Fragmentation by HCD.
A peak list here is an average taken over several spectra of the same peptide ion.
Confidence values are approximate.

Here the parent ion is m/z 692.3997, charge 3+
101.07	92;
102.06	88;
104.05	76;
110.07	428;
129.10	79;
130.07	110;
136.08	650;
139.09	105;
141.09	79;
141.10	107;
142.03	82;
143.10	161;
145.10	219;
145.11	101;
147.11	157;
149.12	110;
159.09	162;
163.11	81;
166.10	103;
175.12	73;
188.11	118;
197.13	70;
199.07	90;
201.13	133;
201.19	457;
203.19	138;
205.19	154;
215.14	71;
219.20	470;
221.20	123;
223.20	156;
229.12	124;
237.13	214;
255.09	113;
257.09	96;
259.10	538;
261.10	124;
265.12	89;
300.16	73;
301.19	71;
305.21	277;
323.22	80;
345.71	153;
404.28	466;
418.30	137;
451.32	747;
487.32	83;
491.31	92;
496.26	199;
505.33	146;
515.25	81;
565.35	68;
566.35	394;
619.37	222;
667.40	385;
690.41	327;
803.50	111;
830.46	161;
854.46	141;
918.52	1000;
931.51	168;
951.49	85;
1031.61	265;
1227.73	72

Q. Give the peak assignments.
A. 101.07 imm(Q), 136.08 imm(Y), 197.13 int. LT-H2O, 201.13 int. LD-CO, 215.14 int. LT, 229.12 int. LD, 237.13 int. TY-CO, 265.12 int. TY, 300.16 int. ALD, 305.21 whole tag, 404.28 b1+, 451.32 y1+, 491.31 b2+, 566.35 y2+, 619.37 b3+, 667.40 y3+, 690.41 b4+, 803.50 b5+, 830.46 y4+, 918.52 b6+, 931.51 y5+, 1031.61 b7+, 1227.73 b9-H2O+

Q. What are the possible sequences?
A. [iTRAQ8plex]-VSQALDILTYTN[Deamidated]K[iTRAQ8plex]
Probability correct: 99%